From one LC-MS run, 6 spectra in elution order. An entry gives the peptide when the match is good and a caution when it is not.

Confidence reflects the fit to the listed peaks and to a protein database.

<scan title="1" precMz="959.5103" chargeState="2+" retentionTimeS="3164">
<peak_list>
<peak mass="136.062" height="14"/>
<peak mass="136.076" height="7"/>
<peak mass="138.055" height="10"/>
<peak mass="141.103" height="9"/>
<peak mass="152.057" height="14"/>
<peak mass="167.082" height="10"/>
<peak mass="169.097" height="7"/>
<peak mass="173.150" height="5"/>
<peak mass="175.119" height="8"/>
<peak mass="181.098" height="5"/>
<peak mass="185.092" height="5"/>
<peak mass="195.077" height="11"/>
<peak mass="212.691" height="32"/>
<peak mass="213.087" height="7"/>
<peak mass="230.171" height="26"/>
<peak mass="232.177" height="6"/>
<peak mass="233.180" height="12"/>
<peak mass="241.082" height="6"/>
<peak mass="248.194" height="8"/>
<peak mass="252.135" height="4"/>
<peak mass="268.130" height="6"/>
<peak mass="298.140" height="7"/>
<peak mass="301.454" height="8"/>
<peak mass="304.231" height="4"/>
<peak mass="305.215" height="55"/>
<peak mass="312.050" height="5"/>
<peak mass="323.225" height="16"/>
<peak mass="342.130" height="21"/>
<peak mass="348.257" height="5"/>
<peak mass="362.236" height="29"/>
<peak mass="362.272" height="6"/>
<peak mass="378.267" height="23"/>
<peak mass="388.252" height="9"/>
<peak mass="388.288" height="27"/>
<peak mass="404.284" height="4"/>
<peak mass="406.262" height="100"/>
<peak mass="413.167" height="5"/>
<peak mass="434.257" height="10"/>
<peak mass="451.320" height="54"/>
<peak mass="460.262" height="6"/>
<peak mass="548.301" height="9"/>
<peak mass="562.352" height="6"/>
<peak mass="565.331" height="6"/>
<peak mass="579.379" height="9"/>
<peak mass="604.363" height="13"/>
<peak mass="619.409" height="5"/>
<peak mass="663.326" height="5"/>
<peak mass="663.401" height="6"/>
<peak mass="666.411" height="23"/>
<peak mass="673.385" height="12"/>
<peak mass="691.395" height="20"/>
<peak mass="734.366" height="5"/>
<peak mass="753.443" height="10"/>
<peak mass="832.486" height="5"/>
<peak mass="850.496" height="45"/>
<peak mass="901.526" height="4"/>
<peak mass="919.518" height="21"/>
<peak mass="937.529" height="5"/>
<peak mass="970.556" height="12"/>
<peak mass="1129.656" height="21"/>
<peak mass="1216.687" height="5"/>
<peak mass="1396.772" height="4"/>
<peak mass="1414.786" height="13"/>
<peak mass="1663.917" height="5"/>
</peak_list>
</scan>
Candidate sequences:
1) (tmtpro)-TPTSPLS(ph)PSSQK(tmtpro)	99%
Labelled peaks: 451.32 = y1; 579.38 = y2; 666.41 = y3; 753.44 = y4; 850.50 = y5; 406.26 = b1; 604.36 = b3; 691.40 = b4; 901.53 = b6; 562.35 = y2-NH3; 832.49 = y5-H2O; 919.52 = y6-H3PO4; 460.26 = y6-H3PO4^2; 1129.66 = y8-H3PO4; 565.33 = y8-H3PO4^2; 1216.69 = y9-H3PO4; 1414.79 = y11-H3PO4; 673.39 = b4-H2O; 970.56 = b7-H3PO4; 378.27 = a1; 663.40 = a4; 167.08 = internal SP-H2O; 185.09 = internal SP; 305.22 = whole tag

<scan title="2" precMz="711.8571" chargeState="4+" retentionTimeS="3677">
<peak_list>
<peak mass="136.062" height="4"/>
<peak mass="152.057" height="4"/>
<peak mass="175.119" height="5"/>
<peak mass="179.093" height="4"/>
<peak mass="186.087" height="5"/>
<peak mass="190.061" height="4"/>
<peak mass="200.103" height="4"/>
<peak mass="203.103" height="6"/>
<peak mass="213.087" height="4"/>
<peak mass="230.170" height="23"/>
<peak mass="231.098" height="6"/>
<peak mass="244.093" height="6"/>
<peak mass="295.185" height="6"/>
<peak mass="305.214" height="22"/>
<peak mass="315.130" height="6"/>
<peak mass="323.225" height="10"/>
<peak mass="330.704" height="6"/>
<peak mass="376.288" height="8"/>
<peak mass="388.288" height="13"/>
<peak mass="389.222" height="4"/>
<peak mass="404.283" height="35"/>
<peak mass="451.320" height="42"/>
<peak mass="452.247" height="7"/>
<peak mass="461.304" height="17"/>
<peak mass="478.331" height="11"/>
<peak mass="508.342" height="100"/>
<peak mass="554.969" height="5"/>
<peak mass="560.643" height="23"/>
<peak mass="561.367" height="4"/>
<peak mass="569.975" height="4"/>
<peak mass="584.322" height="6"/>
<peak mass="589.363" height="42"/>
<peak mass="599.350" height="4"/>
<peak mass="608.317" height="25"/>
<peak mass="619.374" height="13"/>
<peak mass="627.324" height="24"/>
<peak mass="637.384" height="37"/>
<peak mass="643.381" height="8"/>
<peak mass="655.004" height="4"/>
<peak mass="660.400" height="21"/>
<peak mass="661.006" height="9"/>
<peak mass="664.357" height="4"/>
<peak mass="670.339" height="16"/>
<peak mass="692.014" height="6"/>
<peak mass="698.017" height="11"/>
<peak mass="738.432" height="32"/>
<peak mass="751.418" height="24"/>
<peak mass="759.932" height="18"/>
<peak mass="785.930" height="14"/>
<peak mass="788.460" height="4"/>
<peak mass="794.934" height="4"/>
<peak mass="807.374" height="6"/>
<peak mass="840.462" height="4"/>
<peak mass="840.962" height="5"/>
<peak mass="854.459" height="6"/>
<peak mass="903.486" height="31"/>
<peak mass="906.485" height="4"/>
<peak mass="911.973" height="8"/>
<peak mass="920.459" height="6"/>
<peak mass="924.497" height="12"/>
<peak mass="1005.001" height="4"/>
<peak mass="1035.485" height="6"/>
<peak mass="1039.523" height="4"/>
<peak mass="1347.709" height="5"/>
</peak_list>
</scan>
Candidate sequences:
1) (tmtpro)-VGQAQDILRTDS(ph)HDGETEGK(tmtpro)	95%
2) (tmtpro)-VGQAQDILRT(ph)DSHDGETEGK(tmtpro)	5%
Too few site-determining ions to place the modification firmly.
Labelled peaks, taking the likeliest candidate: 451.32 = y1; 508.34 = y2; 637.38 = y3; 738.43 = y4; 924.50 = y6; 1039.52 = y7; 404.28 = b1; 461.30 = b2; 589.36 = b3; 660.40 = b4; 788.46 = b5; 903.49 = b6; 643.38 = b9^2; 751.42 = b11^2; 619.37 = y3-H2O; 906.49 = y6-H2O; 785.93 = b12-H3PO4^2; 854.46 = b13-H3PO4^2; 911.97 = b14-H3PO4^2; 1005.00 = b16-H3PO4^2; 376.29 = a1; 561.37 = a3; 186.09 = internal GQ; 200.10 = internal QA; 203.10 = internal ET-CO; 213.09 = internal ET-H2O; 231.10 = internal ET; 244.09 = internal QD; 315.13 = internal AQD; 305.21 = whole tag

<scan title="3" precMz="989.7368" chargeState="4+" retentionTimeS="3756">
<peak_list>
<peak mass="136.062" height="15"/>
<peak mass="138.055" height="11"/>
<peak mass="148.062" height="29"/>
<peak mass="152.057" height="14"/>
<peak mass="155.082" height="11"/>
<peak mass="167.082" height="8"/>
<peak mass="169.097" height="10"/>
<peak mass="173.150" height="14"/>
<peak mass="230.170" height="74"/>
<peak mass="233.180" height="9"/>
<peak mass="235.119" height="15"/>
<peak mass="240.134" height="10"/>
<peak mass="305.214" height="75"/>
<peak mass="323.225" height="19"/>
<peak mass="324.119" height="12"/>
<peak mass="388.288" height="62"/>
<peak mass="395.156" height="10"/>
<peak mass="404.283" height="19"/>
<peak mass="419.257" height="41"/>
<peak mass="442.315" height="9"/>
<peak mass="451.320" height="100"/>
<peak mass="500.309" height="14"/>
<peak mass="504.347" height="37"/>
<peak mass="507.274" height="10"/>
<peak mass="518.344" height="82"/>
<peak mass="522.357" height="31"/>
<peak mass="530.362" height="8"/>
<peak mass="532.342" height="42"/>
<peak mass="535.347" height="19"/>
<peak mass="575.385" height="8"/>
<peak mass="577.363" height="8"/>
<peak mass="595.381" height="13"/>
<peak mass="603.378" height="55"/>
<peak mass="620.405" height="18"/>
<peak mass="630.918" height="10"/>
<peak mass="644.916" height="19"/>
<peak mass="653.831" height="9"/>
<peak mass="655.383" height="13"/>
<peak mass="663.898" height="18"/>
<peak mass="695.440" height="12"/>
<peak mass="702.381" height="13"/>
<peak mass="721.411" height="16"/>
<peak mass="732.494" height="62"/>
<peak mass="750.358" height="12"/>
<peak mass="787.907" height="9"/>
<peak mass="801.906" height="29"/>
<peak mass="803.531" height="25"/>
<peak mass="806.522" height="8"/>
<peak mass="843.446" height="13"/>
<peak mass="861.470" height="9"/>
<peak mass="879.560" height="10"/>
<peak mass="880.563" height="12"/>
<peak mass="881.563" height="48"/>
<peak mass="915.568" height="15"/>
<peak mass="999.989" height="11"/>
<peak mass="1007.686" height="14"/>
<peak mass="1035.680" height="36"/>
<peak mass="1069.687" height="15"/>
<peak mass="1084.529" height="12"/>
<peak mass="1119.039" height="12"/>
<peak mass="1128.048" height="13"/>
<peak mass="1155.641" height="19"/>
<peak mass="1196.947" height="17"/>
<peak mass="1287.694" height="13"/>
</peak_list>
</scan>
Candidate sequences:
1) (tmtpro)-NLAK(tmtpro)PGVTSTS(ph)DS(ph)EDEDDQEGEK(tmtpro)K(tmtpro)	30%
2) (tmtpro)-NLAK(tmtpro)PGVTS(ph)TSDS(ph)EDEDDQEGEK(tmtpro)K(tmtpro)	25%
3) (tmtpro)-NLAK(tmtpro)PGVTST(ph)SDS(ph)EDEDDQEGEK(tmtpro)K(tmtpro)	20%
4) (tmtpro)-NLAK(tmtpro)PGVTS(ph)TS(ph)DSEDEDDQEGEK(tmtpro)K(tmtpro)	5%
5) anything else	20%
Too few site-determining ions to place the modification firmly.
Labelled peaks, taking the likeliest candidate: 451.32 = y1; 442.32 = y2^2; 1069.69 = y4; 535.35 = y4^2; 663.90 = y6^2; 721.41 = y7^2; 843.45 = y9^2; 419.26 = b1; 532.34 = b2; 603.38 = b3; 1035.68 = b4; 518.34 = b4^2; 595.38 = b6^2; 644.92 = b7^2; 695.44 = b8^2; 655.38 = y6-NH3^2; 999.99 = y12-H3PO4^2; 504.35 = a2; 575.39 = a3; 1007.69 = a4; 305.21 = whole tag

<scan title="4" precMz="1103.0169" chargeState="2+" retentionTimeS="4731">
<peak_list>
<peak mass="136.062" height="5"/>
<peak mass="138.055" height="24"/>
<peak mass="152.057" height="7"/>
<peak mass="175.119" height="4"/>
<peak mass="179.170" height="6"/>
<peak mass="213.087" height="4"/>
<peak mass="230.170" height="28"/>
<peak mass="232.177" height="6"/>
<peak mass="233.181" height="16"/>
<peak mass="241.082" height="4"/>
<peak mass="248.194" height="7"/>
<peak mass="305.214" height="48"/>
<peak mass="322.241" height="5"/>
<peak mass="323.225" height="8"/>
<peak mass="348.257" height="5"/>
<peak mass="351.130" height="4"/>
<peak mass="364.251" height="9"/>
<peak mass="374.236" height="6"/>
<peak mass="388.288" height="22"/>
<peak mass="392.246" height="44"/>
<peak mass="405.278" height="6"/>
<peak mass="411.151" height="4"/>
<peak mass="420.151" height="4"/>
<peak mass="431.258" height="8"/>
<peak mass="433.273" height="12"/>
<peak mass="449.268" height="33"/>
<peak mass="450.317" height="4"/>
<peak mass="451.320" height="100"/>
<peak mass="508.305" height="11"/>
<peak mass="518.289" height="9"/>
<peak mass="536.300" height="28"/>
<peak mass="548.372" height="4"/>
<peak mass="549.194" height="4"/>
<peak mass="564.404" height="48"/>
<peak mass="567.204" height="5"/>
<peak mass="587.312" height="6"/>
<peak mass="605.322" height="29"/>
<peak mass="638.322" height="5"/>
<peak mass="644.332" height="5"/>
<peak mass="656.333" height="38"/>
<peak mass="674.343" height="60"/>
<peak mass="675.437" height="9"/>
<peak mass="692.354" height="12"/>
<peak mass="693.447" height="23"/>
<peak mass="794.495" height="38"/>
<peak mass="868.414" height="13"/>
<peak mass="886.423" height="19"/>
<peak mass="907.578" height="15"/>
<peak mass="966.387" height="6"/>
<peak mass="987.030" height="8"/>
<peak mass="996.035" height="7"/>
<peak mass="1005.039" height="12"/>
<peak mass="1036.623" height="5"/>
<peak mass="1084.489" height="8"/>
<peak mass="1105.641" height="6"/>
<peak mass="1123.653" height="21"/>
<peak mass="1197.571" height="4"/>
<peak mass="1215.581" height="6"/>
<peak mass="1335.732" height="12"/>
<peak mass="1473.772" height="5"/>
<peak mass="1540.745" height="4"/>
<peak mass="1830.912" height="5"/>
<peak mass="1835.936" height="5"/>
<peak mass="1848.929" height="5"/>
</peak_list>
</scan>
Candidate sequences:
1) (tmtpro)-SGSS(ph)S(ph)PDSEITELK(tmtpro)	90%
Labelled peaks: 451.32 = y1; 564.40 = y2; 693.45 = y3; 794.50 = y4; 907.58 = y5; 1036.62 = y6; 1123.65 = y7; 1335.73 = y9; 392.25 = b1; 449.27 = b2; 536.30 = b3; 675.44 = y3-H2O; 1105.64 = y7-H2O; 431.26 = b2-H2O; 518.29 = b3-H2O; 605.32 = b4-H3PO4; 364.25 = a1; 508.31 = a3; 213.09 = internal PD; 305.21 = whole tag

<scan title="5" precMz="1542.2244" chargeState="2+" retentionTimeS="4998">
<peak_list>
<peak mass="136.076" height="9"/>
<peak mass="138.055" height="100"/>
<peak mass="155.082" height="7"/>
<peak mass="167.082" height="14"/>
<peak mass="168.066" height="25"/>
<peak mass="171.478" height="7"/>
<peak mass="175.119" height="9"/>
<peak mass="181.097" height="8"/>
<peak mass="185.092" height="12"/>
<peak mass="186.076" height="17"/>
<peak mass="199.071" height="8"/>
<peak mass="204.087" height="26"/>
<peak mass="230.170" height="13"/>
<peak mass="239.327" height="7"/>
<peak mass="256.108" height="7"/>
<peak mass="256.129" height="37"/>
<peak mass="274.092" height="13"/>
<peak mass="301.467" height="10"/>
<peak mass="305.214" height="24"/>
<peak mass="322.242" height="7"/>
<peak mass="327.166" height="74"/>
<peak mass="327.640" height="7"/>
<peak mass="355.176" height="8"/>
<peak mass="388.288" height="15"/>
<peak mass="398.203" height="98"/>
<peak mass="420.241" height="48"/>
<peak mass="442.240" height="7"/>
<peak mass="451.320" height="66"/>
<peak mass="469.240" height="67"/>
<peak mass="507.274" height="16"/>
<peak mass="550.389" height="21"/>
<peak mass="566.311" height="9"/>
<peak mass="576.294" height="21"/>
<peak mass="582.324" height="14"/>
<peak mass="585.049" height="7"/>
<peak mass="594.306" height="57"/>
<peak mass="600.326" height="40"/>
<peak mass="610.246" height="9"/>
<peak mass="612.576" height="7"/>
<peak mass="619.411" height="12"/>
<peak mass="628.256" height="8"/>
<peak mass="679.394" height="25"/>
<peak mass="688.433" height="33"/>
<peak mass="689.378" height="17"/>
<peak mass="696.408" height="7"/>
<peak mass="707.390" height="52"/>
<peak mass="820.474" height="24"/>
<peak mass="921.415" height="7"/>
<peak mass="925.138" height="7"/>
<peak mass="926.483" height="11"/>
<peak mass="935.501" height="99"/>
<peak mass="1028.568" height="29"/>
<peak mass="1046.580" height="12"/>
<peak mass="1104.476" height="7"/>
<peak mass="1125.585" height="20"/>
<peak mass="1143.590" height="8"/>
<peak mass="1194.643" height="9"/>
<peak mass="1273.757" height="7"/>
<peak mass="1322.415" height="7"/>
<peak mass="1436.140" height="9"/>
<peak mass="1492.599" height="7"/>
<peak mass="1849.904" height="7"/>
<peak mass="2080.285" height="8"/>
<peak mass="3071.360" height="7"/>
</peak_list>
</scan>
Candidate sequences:
1) (tmtpro)-DSSIIDPGTEQDLPS(ph)PENSS(ph)VK(tmtpro)	50%
2) (tmtpro)-DSSIIDPGT(ph)EQDLPSPENSS(ph)VK(tmtpro)	25%
3) (tmtpro)-DSSIIDPGTEQDLPS(ph)PENS(ph)SVK(tmtpro)	10%
4) anything else	15%
Too few site-determining ions to place the modification firmly.
Labelled peaks, taking the likeliest candidate: 451.32 = y1; 550.39 = y2; 420.24 = b1; 507.27 = b2; 594.31 = b3; 707.39 = b4; 820.47 = b5; 935.50 = b6; 619.41 = y3-H3PO4; 1046.58 = y7-H3PO4; 576.29 = b3-H2O; 689.38 = b4-H2O; 566.31 = a3; 679.39 = a4; 256.13 = internal PGT; 628.26 = internal PGTEQD; 305.21 = whole tag

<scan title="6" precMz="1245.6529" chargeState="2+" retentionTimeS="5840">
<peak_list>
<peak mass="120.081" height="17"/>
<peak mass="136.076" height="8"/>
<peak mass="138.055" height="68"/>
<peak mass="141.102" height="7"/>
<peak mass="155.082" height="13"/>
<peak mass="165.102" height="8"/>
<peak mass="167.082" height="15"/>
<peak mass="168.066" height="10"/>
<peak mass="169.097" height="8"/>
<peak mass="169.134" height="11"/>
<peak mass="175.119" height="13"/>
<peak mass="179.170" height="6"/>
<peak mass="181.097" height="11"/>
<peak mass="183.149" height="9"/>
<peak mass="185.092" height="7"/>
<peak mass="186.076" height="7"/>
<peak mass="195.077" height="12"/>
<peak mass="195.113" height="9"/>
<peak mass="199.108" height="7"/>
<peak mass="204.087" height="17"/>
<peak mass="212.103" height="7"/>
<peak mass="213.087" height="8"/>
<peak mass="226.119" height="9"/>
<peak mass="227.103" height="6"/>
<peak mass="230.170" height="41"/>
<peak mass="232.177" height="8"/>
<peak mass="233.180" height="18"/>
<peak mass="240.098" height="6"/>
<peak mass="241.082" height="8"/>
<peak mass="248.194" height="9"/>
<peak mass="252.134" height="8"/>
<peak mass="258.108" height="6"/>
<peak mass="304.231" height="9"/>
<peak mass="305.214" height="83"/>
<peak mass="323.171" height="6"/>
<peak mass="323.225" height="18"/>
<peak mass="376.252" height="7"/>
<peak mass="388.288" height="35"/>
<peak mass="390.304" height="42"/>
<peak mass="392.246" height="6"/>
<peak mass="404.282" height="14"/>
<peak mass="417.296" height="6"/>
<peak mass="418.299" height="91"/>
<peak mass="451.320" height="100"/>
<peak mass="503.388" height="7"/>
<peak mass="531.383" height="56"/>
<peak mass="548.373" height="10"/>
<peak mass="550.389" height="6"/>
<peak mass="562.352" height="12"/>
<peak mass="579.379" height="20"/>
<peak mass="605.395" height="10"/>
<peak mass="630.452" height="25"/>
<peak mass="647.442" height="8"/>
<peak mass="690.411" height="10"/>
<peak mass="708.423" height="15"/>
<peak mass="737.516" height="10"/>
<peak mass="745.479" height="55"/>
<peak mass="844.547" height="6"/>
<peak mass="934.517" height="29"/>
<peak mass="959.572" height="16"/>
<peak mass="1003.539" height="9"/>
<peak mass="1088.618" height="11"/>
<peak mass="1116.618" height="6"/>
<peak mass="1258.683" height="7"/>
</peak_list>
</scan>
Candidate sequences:
1) (tmtpro)-LLVDVDESTLS(ph)PEEQK(tmtpro)	95%
Labelled peaks: 451.32 = y1; 579.38 = y2; 708.42 = y3; 934.52 = y5; 418.30 = b1; 531.38 = b2; 630.45 = b3; 745.48 = b4; 844.55 = b5; 959.57 = b6; 1088.62 = b7; 562.35 = y2-NH3; 690.41 = y3-H2O; 1003.54 = y6-H3PO4; 1116.62 = y7-H3PO4; 1258.68 = b9-H2O; 390.30 = a1; 503.39 = a2; 199.11 = internal PE-CO; 227.10 = internal PE; 240.10 = internal EQ-H2O; 258.11 = internal EQ; 305.21 = whole tag

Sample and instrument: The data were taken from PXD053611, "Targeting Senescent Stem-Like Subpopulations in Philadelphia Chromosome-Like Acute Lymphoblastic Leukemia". Species sampled: Mus musculus. The study looks for mechanisms of therapeutic escape in CRLF2-rearranged Ph-like acute lymphoblastic leukemia patient-derived xenografts treated in vivo with the JAK inhibitor ruxolitinib. Leukemia cells harvested at five treatment timepoints from two xenograft models were combined in one TMT16 phosphoproteomics pool. The pool was fractionated, and each run is one fraction. Recorded for this sample: run type: fraction series; material: leukemia cells from xenograft; health: CRLF2-rearranged Ph-like B-cell acute lymphoblastic leukemia; treatment: ruxolitinib in vivo; extract: TiO2 phosphopeptide enrichment; mixed channels: ruxolitinib 0, 3, 7, 28, 56 days in two xenograft models; fraction: 14. Proteins were digested with trypsin. Instrument: Q Exactive HF, HCD.